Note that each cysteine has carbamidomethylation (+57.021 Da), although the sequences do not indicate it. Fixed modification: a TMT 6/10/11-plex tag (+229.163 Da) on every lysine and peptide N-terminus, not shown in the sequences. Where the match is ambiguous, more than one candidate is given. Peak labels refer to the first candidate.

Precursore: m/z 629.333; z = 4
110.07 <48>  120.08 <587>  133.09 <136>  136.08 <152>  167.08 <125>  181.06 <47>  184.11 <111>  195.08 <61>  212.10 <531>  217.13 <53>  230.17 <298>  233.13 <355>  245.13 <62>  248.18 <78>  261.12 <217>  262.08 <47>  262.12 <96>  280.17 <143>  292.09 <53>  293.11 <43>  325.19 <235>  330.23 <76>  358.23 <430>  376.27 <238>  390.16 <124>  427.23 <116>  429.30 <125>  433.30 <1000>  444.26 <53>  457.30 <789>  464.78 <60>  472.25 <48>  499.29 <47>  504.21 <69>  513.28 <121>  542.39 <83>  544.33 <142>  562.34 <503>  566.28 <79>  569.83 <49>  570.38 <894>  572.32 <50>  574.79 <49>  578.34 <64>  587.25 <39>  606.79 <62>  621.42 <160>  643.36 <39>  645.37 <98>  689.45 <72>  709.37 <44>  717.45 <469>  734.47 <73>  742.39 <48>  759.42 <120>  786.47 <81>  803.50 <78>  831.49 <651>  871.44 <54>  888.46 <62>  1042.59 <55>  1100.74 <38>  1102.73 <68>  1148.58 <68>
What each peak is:
120.08,Imm-F
136.08,Imm-Y
184.11,int NP-CO
212.10,int NP
217.13,int FP-CO
230.17,whole tag
233.13,int PY-CO
245.13,int FP
261.12,int PY
262.08,int NM[Oxidation]
262.12,int FN
293.11,int YE
325.19,int PNL
330.23,a1
358.23,b1
376.27,y1
390.16,int PYE
429.30,a2
433.30,y2
457.30,b2
472.25,int IFNP
504.21,int PYEN
542.39,a3
544.33,y3-H2O
562.34,y3
570.38,b3
574.79,y8-CH4SO²⁺
606.79,y8²⁺
645.37,y4-CH4SO
689.45,a4
709.37,y4
717.45,b4
759.42,y5-CH4SO
803.50,a5
831.49,b5
888.46,y6-CH4SO
1042.59,b7
1148.58,y8-CH4SO
Peptide call: QVIFNPNLFPYENM[Oxidation]EGK
Estimated confidence: very high, 99%
Modified residues: oxidation on M14 | Cleavages seen: 11 of 16 | Precursor neutral mass: 2513.303 Da | Residues whose order the peaks leave open: P6-N7, L8-F9, P10-N13

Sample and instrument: The proteins were cleaved with trypsin.